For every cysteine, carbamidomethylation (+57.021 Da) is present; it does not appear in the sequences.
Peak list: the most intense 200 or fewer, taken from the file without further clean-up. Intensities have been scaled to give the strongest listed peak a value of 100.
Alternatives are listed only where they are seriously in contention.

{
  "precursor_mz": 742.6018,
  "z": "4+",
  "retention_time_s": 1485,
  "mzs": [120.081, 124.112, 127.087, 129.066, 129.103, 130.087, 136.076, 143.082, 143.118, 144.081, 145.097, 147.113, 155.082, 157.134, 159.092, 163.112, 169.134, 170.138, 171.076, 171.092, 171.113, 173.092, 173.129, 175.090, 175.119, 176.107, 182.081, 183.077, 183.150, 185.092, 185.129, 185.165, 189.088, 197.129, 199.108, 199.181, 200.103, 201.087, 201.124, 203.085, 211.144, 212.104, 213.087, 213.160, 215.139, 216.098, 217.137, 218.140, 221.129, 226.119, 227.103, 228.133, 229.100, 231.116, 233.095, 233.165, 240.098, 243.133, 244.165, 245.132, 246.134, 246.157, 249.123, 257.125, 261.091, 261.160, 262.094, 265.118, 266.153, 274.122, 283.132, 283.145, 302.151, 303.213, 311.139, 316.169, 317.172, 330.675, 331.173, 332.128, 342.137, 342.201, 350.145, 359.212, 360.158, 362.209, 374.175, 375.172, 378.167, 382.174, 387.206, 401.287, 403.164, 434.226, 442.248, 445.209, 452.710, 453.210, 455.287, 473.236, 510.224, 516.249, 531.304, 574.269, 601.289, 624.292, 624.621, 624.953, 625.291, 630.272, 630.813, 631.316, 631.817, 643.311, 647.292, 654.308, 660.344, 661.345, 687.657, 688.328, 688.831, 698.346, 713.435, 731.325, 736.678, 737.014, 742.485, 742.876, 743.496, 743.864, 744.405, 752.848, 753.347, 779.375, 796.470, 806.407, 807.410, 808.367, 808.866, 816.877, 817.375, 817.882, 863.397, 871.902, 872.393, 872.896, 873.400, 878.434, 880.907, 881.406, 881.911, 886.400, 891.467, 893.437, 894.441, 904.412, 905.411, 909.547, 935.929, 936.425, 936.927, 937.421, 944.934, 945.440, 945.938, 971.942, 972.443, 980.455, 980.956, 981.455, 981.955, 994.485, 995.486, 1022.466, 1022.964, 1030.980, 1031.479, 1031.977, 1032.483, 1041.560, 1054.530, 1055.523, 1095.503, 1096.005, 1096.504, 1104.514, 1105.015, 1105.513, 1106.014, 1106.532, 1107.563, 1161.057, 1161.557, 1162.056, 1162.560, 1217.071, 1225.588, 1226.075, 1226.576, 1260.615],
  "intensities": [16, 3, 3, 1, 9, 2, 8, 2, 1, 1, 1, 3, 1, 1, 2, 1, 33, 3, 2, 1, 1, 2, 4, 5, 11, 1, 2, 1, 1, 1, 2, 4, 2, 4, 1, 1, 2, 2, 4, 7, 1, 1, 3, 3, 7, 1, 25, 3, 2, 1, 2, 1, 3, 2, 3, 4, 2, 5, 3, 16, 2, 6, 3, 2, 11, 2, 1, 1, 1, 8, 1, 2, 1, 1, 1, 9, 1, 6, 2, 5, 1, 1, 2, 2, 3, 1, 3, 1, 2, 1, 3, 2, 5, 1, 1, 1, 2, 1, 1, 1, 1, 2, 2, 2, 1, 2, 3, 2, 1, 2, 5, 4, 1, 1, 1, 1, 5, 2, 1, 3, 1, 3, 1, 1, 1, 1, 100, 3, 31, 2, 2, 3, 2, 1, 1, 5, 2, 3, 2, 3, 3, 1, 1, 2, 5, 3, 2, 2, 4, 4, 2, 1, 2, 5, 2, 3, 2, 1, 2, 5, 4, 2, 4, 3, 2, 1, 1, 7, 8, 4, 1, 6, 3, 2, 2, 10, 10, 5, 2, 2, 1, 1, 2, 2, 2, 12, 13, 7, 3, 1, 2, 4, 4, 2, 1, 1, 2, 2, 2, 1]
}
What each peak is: 217.137 = a2; 120.081 = imm(F); 245.132 = b2; 1105.015 = y18^2+ 13C; 1104.514 = y18^2+; 261.091 = ME internal; 175.119 = y1; 1030.980 = y17^2+; 1031.479 = y17^2+ 13C; 316.169 = b3; 980.956 = y16^2+ 13C; 274.122 = MAA internal; 980.455 = y16^2+; 203.085 = MA internal; 1105.513 = y18^2+ 13C2; 215.139 = EI-CO internal; 246.157 = y2; 330.675 = y5^2+; 332.128 = AME internal; 403.164 = AAME internal; 1031.977 = y17^2+ 13C2; 936.425 = y15-NH3^2+; 660.344 = y5; 175.090 = MA-CO internal; 243.133 = EI internal; 630.813 = y10^2+; 872.393 = y14-NH3^2+; 880.907 = y14^2+; 631.316 = y10^2+ 13C; 1161.557 = y19^2+ 13C; 944.934 = y15^2+; 936.927 = y15-NH3^2+ 13C; 233.165 = IF-CO internal; 981.455 = y16^2+ 13C2; 881.406 = y14^2+ 13C; 1161.057 = y19^2+; 904.412 = y7; 688.328 = y11^2+; 872.896 = y14-NH3^2+ 13C; 945.440 = y15^2+ 13C; 817.375 = y13^2+ 13C; 374.175 = MEI internal; 816.877 = y13^2+; 249.123 = FT internal; 387.206 = b4; 233.095 = ME-CO internal; 752.848 = y12^2+; 218.140 = a2 13C; 1106.014 = y18^2+ 13C3; 808.367 = y13-NH3^2+; 1096.005 = y18-NH3^2+; 1162.056 = y19^2+ 13C2; 1096.504 = y18-NH3^2+ 13C; 221.129 = FT-CO internal; 143.082 = AA internal; 201.087 = EA internal; 452.710 = y7^2+; 261.160 = IF internal; 1225.588 = y20^2+; 937.421 = y15-NH3^2+ 13C2; 873.400 = y14-NH3^2+ 13C2; 753.347 = y12^2+ 13C; 808.866 = y13-NH3^2+ 13C; 1022.466 = y17-NH3^2+; 1032.483 = y17^2+ 13C3; 945.938 = y15^2+ 13C2; 173.092 = TA internal; 359.212 = a4; 574.269 = y9^2+; 331.173 = y5^2+ 13C; 246.134 = b2 13C; 881.911 = y14^2+ 13C2; 1022.964 = y17-NH3^2+ 13C; 905.411 = y7 13C; 200.103 = AQ internal; 661.345 = y5 13C; 531.304 = y4; 935.929 = y15-H2O^2+; 257.125 = QQ internal; 871.902 = y14-H2O^2+; 1095.503 = y18-H2O^2+; 736.678 = y18^3+; 1260.615 = y10; 453.210 = y7^2+ 13C; 687.657 = y17^3+; 445.209 = AMEI internal; 145.097 = TA-CO internal; 972.443 = y16-NH3^2+ 13C; 688.831 = y11^2+ 13C; 317.172 = b3 13C; 262.094 = ME internal 13C; 817.882 = y13^2+ 13C2; 155.082 = TA-H2O internal; 971.942 = y16-NH3^2+; 510.224 = y8^2+; 886.400 = y7-H2O; 362.209 = IFT internal; 981.955 = y16^2+ 13C3; 631.817 = y10^2+ 13C2; 737.014 = y18^3+ 13C; 647.292 = b6; 1162.560 = y19^2+ 13C3; 266.153 = y4^2+; 1217.071 = y20-NH3^2+; 183.077 = EA-H2O internal; 643.311 = y5-NH3
Peptide candidates: {"LMAAMEIFTAQQQEDIKDEDEREAR": 0.99}
PTMs: none | Calculated monoisotopic mass: 2966.3750 Da | Precursor error: +1.0 ppm | Intensity explained: 53% | Backbone bonds with an ion: 21 of 24 | Protein: FAS-associated factor 1 (FAF1, Q9UNN5) | Location: 480-504 | Taxon: Homo sapiens | Precursor neutral mass: 2966.378 Da

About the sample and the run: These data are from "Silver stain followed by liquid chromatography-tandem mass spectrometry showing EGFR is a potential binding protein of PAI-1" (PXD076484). Species sampled: Homo sapiens. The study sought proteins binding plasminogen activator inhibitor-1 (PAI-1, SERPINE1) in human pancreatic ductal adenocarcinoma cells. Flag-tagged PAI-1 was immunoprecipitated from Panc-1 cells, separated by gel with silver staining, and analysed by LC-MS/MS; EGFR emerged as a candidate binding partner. Experimental condition: strain: Panc-1; material: pancreatic ductal adenocarcinoma cells; treatment: pull-down with bait Flag-PAI-1; extract: anti-Flag immunoprecipitate. The enzyme used for digestion was trypsin. These are HCD spectra acquired on Q Exactive Plus.